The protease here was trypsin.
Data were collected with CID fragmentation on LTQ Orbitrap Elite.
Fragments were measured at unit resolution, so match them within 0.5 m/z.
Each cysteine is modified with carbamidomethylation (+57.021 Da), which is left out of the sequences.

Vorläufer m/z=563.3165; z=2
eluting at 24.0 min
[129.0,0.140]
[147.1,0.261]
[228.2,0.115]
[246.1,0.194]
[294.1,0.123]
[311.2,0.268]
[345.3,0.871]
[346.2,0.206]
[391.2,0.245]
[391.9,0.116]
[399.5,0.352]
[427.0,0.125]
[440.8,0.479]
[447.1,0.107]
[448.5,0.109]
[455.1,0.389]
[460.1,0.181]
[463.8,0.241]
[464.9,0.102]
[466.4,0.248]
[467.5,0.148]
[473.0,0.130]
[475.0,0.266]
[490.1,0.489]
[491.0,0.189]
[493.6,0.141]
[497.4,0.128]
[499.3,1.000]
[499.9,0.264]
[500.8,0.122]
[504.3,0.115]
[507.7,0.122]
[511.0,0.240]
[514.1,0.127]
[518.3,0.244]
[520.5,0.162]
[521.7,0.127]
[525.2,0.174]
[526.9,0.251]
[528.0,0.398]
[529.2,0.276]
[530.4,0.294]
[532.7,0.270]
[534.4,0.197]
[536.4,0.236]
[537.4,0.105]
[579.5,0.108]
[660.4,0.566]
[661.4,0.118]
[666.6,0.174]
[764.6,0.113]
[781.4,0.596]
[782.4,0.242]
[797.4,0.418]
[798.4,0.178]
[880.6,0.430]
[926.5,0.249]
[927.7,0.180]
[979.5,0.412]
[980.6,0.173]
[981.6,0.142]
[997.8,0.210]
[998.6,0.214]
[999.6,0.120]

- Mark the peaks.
  147.1: y1 +K, 246.1: y2 +V, 345.3: y3 +V, 660.4: y6 +VTD, 797.4: y7 +H, 399.5: y7²⁺, 926.5: y8 +E, 463.8: y8²⁺, 499.3: y9²⁺ +A, 466.4: b4, 781.4: b7 +VTD, 440.8: b8²⁺ +V, 979.5: b9 +V, 228.2: y2-H2O, 311.2: b3-H2O, 661.4: y6 iso1, 782.4: b7 iso1, 798.4: y7 iso1, 980.6: b9 iso1

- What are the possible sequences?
  #1 KAEHVTDVVK, near certain, 99%